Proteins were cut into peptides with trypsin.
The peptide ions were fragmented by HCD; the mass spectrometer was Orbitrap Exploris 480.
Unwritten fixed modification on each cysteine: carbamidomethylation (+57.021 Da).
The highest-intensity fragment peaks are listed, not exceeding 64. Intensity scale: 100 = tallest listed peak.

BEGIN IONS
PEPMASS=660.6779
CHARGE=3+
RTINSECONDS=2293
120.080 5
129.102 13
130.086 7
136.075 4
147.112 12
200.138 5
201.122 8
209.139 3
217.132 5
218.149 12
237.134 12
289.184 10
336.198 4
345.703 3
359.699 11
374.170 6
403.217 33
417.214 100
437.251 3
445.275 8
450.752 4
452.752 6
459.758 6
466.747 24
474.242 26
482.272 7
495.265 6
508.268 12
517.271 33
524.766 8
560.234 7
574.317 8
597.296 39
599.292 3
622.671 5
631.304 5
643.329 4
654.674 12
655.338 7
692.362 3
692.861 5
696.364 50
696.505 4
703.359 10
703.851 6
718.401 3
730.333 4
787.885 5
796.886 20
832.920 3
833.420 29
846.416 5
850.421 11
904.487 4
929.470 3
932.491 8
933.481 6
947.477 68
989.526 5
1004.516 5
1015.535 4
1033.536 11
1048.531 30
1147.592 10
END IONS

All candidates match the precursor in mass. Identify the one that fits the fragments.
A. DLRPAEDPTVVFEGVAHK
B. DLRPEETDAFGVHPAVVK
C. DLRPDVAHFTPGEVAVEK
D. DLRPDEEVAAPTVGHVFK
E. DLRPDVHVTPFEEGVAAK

It's E: DLRPDVHVTPFEEGVAAK. Count of matched b and y ions: 2 for A, 2 for B, 5 for C, 4 for D and 25 for E.

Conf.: 99%
Ions assigned: y1 (147.112), y2 (218.149), y3 (289.184), y5 (445.275), y6 (574.317), y7 (703.359), y8 (850.421), y9 (947.477), y9^2+ (474.242), y10 (1048.531), y10^2+ (524.766), y11 (1147.592), y13^2+ (692.362), b4 (482.272), b5 (597.296), b6 (696.364), b7 (833.420), b7^2+ (417.214), b8 (932.491), b8^2+ (466.747), b9 (1033.536), b9^2+ (517.271), b12^2+ (703.851), b14^2+ (796.886), b15^2+ (846.416), y1-18 (129.102), y1-17 (130.086), y2-18 (200.138), y9-18 (929.470), b9-18 (1015.535), b9-18^2+ (508.268), b14-18^2+ (787.885), a2 (201.122), p-18^3+ (654.674), VH-28 internal (209.139), VH internal (237.134), PFE internal (374.170), VHVT internal (437.251), PFEEG internal (560.234), imm(F) (120.080), y13^2+ 13C (692.861)